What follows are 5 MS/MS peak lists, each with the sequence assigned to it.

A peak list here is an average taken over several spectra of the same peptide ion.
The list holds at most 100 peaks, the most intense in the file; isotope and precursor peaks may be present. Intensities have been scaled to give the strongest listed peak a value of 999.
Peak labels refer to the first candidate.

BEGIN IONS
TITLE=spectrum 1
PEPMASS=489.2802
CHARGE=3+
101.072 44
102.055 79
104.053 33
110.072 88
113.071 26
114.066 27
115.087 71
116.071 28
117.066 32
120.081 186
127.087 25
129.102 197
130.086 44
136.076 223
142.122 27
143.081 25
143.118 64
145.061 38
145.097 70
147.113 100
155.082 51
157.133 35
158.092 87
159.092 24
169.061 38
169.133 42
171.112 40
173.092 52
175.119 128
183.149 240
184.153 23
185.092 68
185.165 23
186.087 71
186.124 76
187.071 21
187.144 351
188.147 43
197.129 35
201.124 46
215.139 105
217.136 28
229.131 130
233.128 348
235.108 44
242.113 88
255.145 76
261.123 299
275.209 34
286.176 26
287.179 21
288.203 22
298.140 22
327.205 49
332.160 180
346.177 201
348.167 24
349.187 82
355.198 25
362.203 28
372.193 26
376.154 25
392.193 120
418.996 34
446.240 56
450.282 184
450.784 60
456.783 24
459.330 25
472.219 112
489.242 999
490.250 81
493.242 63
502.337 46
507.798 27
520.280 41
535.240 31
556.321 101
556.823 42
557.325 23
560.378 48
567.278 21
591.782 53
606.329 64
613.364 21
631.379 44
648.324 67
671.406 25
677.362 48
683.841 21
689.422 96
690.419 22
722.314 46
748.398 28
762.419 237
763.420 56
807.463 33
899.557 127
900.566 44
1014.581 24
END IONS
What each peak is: 102.055 immonium E, 117.066 a2, 129.102 y1-H2O, 130.086 y1-NH3, 145.061 b2, 147.113 y1, 242.113 b3, 275.209 y2, 327.205 a4, 355.198 b4, 450.282 y8++, 450.784 y8++ 13C, 459.330 y4, 507.798 y9++, 556.321 y10++, 556.823 y10++ 13C, 557.325 y10++ 13C2, 560.378 y5, 567.278 b6, 671.406 y6-H2O, 689.422 y6, 690.419 y6 13C, 899.557 y8, 900.566 y8 13C, 1014.581 y9
Rank 1: SGPLPDPIETAIKK
Estimated confidence: 0.99

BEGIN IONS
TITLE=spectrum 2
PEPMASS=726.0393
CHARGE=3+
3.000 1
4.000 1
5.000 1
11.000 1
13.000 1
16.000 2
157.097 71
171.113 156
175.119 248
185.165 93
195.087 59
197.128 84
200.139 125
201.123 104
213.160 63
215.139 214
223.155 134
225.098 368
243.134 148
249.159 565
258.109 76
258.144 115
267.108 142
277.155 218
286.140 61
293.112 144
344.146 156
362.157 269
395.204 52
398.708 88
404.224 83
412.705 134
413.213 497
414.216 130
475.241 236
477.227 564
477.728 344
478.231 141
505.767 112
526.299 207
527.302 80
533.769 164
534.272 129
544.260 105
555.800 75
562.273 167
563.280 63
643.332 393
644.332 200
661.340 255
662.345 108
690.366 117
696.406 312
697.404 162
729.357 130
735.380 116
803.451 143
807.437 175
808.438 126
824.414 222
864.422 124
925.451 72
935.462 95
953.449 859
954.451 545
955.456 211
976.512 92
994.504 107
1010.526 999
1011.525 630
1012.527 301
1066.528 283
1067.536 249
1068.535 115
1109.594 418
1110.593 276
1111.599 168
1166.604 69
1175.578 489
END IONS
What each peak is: 157.097 internal-VG, 171.113 internal-GL, 185.165 internal-IV-CO, 201.123 internal-IS, 213.160 internal-IV, 215.139 internal-EI-CO, 225.098 b2, 243.134 internal-EI, 258.144 y2-H2O, 267.108 internal-HE, 286.140 internal-VGE, 293.112 internal-YE, 344.146 b3-H2O, 362.157 b3, 395.204 y3-H2O, 404.224 y7-H2O++, 412.705 b7++, 413.213 y3, 414.216 y3 13C, 475.241 b4, 477.227 b8++, 477.728 b8++ 13C, 478.231 b8++ 13C2, 526.299 y4, 527.302 y4 13C, 533.769 b9++, 534.272 a5, 544.260 b5-H2O, 555.800 y10++, 562.273 b5, 563.280 b5 13C, 643.332 b6-H2O, 644.332 b6-H2O 13C, 661.340 b6, 662.345 b6 13C, 696.406 y6, 697.404 y6 13C, 807.437 y7-H2O, 808.438 y7-H2O 13C, 824.414 b7, 925.451 a8, 953.449 b8, 954.451 b8 13C, 955.456 b8 13C2, 976.512 y17++, 1066.528 b9, 1067.536 b9 13C, 1068.535 b9 13C2
Rank 1: SHHISVYEIVGEEGLLHEK
Estimated confidence: 0.99

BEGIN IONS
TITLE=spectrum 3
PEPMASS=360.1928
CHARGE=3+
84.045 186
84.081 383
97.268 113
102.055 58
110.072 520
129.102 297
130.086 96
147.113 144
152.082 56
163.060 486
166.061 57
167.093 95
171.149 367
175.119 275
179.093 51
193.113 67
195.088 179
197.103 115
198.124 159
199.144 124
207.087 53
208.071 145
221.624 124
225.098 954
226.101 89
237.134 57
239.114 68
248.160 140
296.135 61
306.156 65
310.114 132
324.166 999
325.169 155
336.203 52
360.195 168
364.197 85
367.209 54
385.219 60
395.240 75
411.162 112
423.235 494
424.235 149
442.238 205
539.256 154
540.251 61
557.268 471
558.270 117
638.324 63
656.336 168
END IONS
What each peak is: 84.081 immonium K-NH3, 110.072 immonium H, 129.102 y1-H2O, 130.086 y1-NH3, 147.113 y1, 167.093 internal-GH-CO, 171.149 internal-VV-CO, 193.113 y3++, 195.088 internal-GH, 197.103 a2, 199.144 internal-VV, 207.087 b2-H2O, 221.624 y4++, 225.098 b2, 226.101 b2 13C, 237.134 internal-HV, 239.114 internal-HT, 248.160 y2, 296.135 internal-GHT, 306.156 b3-H2O, 310.114 internal-N(deam)GH, 324.166 b3, 325.169 b3 13C, 336.203 internal-HVV, 360.195 precursor+++, 367.209 y3-H2O, 385.219 y3, 395.240 a4, 411.162 internal-N(deam)GHT, 423.235 b4, 424.235 y4-H2O, 442.238 y4, 539.256 y5-H2O, 540.251 y5-H2O 13C, 557.268 y5, 558.270 y5 13C, 638.324 y6-H2O, 656.336 y6
Rank 1: SHVVVN(deam)GHTK
Estimated confidence: 0.99

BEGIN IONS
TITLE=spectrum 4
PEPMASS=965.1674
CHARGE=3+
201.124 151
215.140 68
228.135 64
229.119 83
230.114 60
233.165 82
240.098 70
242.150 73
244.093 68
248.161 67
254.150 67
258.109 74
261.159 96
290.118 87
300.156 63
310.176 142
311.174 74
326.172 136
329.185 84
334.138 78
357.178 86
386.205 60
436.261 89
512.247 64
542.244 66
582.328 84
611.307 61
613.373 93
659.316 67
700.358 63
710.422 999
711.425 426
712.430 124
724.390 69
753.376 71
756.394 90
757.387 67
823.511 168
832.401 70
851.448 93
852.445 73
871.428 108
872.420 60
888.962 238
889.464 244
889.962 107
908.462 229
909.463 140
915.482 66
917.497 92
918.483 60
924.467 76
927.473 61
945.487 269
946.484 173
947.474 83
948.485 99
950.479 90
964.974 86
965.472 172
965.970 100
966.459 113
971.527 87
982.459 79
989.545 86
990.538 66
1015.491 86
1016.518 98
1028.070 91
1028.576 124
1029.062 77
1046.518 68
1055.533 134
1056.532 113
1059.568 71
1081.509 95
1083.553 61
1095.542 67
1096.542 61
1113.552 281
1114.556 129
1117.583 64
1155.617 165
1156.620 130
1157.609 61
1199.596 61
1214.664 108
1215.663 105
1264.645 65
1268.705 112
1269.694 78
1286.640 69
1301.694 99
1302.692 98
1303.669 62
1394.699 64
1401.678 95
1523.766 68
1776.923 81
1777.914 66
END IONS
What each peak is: 832.401 b7, 851.448 y8, 852.445 y8 13C, 908.462 y9, 909.463 y9 13C, 917.497 a8, 927.473 b8-H2O, 945.487 b8, 946.484 b8 13C, 947.474 b8 13C2, 948.485 b8 13C3, 1055.533 y10, 1056.532 y10 13C, 1155.617 b10, 1156.620 b10 13C, 1157.609 b10 13C2, 1268.705 b11, 1269.694 b11 13C
Rank 1: RITDVC(cam)SLPLLVDADIGFGSSAFNVAR
Estimated confidence: 0.90

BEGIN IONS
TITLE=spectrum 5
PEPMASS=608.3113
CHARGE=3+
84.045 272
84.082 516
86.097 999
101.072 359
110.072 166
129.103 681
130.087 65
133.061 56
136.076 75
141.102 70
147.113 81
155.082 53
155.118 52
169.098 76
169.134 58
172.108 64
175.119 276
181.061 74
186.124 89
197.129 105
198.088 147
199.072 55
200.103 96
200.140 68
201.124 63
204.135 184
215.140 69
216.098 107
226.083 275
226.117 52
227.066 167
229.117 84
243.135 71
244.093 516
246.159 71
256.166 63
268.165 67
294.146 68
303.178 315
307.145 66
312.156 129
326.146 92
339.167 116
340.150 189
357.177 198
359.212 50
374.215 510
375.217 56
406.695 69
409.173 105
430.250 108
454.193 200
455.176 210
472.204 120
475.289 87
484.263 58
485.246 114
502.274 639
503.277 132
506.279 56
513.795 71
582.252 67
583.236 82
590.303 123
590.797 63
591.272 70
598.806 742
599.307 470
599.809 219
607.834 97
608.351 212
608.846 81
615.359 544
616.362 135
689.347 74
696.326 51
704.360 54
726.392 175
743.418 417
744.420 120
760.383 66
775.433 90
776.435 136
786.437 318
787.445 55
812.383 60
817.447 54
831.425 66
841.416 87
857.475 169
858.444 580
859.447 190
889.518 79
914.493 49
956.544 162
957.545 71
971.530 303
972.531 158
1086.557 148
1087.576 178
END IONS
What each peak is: 84.045 immonium Q-NH3, 84.082 immonium K-NH3, 86.097 immonium L/I, 101.072 immonium Q, 110.072 immonium H, 129.103 y1-H2O, 130.087 y1-NH3, 147.113 y1, 186.124 y2-H2O, 204.135 y2, 243.135 y5-H2O++, 307.145 b5++, 406.695 b7++, 506.279 y10++, 590.303 y6, 760.383 y15++, 812.383 b7, 817.447 y8, 914.493 y9
Rank 1: RFN(deam)HGAQPPVQSALDGK
Estimated confidence: 0.99

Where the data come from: Material from Escherichia coli was analysed. Fragmentation = HCD.